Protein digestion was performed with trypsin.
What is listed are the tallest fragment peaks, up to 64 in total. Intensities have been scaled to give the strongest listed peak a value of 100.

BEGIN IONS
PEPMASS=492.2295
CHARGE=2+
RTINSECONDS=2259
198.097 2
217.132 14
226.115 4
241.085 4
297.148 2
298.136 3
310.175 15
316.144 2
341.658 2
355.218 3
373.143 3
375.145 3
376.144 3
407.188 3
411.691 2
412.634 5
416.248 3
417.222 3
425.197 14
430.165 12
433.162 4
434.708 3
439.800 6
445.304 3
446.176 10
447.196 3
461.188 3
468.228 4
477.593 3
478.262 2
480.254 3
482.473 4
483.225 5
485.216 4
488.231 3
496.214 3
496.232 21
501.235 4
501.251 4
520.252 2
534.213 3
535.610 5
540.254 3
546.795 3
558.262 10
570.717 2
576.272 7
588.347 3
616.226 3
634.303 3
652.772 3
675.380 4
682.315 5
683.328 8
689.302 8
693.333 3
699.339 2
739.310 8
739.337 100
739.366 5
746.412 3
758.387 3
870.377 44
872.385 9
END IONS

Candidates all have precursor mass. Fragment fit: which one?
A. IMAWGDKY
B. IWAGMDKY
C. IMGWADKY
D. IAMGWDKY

Select C (IMGWADKY). b and y ions matched: 4 for A, 3 for B, 8 for C and 3 for D.

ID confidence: very strong, 99%
Peaks accounted for: 217.132 = a2+ | 310.175 = y2+ | 341.658 = y5++ | 375.145 = int. MGW | 407.188 = y3-H2O+ | 425.197 = y3+ | 483.225 = prec-H2O++ | 488.231 = b4+ | 496.232 = y4+ | 682.315 = y5+ | 739.337 = y6+ | 870.377 = y7+